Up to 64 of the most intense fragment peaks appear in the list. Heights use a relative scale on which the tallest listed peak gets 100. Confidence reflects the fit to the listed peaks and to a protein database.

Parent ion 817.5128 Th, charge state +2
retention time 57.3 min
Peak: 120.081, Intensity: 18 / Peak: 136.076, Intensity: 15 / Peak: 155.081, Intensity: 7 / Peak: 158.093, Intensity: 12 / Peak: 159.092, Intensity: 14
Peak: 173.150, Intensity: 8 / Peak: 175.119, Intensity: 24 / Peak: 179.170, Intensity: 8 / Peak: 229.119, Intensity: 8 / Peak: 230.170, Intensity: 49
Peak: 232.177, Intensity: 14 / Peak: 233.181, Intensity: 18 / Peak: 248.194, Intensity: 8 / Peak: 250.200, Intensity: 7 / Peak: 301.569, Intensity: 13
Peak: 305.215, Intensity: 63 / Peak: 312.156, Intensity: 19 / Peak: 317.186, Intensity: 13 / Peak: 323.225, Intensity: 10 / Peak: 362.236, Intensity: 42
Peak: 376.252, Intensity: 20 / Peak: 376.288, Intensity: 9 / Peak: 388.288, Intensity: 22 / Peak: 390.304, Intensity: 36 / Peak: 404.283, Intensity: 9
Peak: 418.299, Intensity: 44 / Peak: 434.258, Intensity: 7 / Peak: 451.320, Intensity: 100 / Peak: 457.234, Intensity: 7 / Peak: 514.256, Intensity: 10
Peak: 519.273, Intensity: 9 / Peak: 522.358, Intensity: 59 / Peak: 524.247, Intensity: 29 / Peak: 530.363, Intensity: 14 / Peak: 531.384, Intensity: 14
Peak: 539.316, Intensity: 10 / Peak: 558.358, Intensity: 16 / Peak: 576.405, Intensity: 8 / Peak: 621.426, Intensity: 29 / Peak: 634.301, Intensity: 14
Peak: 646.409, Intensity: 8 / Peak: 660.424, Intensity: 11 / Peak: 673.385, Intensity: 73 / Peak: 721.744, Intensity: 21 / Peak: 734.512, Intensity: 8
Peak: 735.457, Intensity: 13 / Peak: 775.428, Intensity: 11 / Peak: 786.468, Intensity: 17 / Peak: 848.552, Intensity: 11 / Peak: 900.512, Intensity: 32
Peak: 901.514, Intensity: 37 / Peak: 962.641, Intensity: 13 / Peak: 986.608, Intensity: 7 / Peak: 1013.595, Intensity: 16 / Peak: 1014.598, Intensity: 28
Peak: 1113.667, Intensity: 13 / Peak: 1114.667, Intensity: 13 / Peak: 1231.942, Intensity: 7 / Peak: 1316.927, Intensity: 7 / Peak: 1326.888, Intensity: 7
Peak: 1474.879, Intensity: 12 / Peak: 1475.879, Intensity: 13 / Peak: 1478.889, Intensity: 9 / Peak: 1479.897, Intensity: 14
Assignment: (tmtpro)-GPVDINIVAK(tmtpro), probability 99%
Modifications: a TMTpro tag on the N-terminus and a TMTpro tag on K10; Calculated mass: 1633.0060 Da; Precursor error: +3.1 ppm; Matched intensity: 40%; Bonds covered: 8 of 9; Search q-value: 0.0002; Protein match: Slit homolog 3 protein (Slit3, O88280); Location: 907-916; Species: Rattus norvegicus; Observed mass: 1633.011 Da
Assignments: y1+ = 451.320; y2+ = 522.358; y3+ = 621.426; y4+ = 734.512; y5+ = 848.552; b1+ = 362.236; b3+ = 558.358; b4+ = 673.385; b5+ = 786.468; b6+ = 900.512; b7+ = 1013.595; a3+ = 530.363; internal PVD = 312.156; intact tag = 305.215

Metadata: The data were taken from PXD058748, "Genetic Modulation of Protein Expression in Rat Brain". In terms of species, the sample is from Rattus norvegicus. Experimental condition: material: whole brain. The proteins had been digested by trypsin. Acquisition details: instrument Orbitrap Fusion, fragmentation HCD.